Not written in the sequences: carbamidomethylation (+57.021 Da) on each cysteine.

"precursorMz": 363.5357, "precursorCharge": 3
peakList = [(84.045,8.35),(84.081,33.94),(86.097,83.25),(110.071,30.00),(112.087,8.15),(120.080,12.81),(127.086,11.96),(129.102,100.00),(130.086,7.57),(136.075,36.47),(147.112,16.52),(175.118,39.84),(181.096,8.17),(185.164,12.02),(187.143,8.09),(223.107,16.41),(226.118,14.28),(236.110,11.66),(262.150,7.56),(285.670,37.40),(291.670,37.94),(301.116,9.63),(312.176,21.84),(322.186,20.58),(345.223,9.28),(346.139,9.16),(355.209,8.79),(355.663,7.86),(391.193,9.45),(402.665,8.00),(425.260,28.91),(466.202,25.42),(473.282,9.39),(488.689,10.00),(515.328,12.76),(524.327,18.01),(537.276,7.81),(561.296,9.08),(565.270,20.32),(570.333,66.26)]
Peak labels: 175.118 = y1 +R, 312.176 = y2 +H, 425.260 = y3 +I, 524.327 = y4 +V, 466.202 = b5, 565.270 = b6 +V, 537.276 = a6, 86.097 = imm. L/I, 110.071 = imm. H, 112.087 = imm. R-17
Proposed sequence: HGVDGVVIHR
How sure: 99%
Modified residues: none
Formula: C47H77N17O13
Calculated monoisotopic mass: 1087.5887 Da
Precursor mass error: -3.1 ppm
Precursor neutral mass: 1087.585 Da
Stretches of unproven order: H1-G5

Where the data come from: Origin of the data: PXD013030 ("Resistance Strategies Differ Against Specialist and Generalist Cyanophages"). The sample: organism: Synechococcus; treatment: cyanophage infection. Digestion was done with trypsin. The mass spectrometer used was Q Exactive, with HCD as the fragmentation method.